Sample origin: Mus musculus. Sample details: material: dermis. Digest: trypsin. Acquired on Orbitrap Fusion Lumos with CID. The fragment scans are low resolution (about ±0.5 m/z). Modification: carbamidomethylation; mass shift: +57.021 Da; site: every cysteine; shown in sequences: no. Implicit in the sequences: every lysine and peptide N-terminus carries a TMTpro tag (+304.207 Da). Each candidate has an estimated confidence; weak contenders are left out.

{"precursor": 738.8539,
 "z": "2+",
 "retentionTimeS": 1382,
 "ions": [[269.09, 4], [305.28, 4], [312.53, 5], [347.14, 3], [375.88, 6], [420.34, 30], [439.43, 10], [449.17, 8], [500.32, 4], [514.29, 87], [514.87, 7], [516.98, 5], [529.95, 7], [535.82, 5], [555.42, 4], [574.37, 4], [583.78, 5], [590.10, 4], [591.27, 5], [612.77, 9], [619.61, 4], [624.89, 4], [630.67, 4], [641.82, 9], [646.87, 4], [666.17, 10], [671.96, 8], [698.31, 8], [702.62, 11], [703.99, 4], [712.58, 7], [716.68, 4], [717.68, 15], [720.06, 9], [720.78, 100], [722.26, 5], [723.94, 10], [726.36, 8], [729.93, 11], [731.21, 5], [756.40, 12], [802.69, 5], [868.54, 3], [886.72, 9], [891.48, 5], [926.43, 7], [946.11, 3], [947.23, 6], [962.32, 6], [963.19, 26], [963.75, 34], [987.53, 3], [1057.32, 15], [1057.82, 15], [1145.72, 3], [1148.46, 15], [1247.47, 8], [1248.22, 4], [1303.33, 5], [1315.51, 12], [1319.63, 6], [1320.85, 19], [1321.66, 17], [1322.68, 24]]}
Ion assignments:
y5 514.29
y9 886.72
y11 +GN 1057.32
b1 +D 420.34
b3 +GN 591.27
b7 963.75
b9 +GQ 1148.46
y4-H2O 439.43
y7-H2O 698.31
y8-NH3 756.40
y9-H2O 868.54
b3-NH3 574.37
a2 449.17
parent-H2O++ 729.93
Assignment: DGNP[+15.9949]GSDGQPGR
Posterior probability: 90%
Modified residues: oxidation on P4; Calculated mass: 1475.6925 Da; Species: Mus musculus